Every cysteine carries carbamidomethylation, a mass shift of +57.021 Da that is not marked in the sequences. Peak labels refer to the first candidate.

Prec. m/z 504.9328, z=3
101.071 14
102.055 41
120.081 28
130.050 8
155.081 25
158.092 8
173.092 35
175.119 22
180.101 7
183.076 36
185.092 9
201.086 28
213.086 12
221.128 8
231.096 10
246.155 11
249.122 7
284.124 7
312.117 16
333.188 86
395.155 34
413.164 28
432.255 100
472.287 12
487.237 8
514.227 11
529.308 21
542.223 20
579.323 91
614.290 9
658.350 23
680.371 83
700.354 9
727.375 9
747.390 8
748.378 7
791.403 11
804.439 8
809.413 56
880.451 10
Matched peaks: 175.119: y(1); 472.287: y(4); 529.308: y(5); 658.350: y(6); 700.354: y(12)++; 614.290: b(5); 727.375: b(6); 158.092: y(1)-NH3; 101.071: imm(Q); 102.055: imm(E)
Possible sequences:
- LDDRNLQEGPVTR [90%]
Theoretical neutral mass: 1511.7692 Da | Mass error: +4.9 ppm | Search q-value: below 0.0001 | Measured neutral mass: 1511.777 Da
Likely interfering peptide: EAETFVSAR (2+, m/z 505.25): 201.086: b(2); 246.155: y(2); 333.188: y(3); 432.255: y(4); 579.323: y(5); 680.371: y(6); 809.413: y(7); 880.451: y(8)

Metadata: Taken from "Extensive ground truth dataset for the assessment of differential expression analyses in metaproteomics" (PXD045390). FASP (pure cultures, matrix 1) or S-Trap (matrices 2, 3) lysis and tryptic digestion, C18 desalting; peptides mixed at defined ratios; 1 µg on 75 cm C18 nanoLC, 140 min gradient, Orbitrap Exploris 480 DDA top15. Protein digestion was performed with trypsin. For these measurements the instrument was Orbitrap Exploris 480 and fragmentation was done by HCD.